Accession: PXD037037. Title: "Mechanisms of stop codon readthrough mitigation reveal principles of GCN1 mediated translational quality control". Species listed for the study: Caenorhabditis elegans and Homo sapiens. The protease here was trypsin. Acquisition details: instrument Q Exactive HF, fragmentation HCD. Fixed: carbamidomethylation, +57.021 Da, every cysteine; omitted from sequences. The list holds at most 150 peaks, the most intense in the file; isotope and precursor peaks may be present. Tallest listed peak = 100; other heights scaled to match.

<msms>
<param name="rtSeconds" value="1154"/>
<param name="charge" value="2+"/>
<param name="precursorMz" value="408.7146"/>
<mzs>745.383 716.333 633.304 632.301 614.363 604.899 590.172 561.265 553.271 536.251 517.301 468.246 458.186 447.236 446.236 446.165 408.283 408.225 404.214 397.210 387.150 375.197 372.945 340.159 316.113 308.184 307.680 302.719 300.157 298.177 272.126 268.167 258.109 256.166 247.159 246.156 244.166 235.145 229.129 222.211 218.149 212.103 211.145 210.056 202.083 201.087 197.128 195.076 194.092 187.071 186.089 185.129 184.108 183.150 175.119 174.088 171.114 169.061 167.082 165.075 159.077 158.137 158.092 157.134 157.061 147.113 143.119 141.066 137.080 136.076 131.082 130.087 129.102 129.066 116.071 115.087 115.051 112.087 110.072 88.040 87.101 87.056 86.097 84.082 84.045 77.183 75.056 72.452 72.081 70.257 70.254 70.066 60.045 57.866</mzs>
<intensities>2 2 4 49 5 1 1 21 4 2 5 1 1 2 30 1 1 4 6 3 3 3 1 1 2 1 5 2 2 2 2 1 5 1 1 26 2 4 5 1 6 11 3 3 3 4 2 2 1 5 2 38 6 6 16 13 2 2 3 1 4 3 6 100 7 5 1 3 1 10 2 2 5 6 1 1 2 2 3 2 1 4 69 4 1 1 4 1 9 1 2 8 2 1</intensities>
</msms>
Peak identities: 84.045 is E-H2O immonium | 86.097 is L/I immonium | 87.101 is L/I immonium 13C | 88.040 is D immonium | 112.087 is R-NH3 immonium | 157.134 is a2 | 158.092 is y1-NH3 | 158.137 is a2 13C | 159.077 is AD-CO internal | 175.119 is y1 | 185.129 is b2 | 187.071 is AD internal | 201.087 is AE internal | 229.129 is y2-NH3 | 246.156 is y2 | 247.159 is y2 13C | 256.166 is b3 | 258.109 is ADA internal | 272.126 is AEA internal | 300.157 is LAD internal | 316.113 is DAE internal | 375.197 is y3 | 387.150 is ADAE internal | 446.236 is y4 | 447.236 is y4 13C | 561.265 is y5 | 632.301 is y6 | 633.304 is y6 13C | 745.383 is y7
Candidates: {"ALADAEAR": "confident"}
Modified residues: none
Molecular formula: C33H57N11O13
Calculated mass: 815.4137 Da
Share of listed intensity explained: 66%
Backbone bonds with an ion: 7 of 7
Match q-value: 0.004
Protein match: Paramyosin (unc-15, P10567)
Order not shown by the fragments: none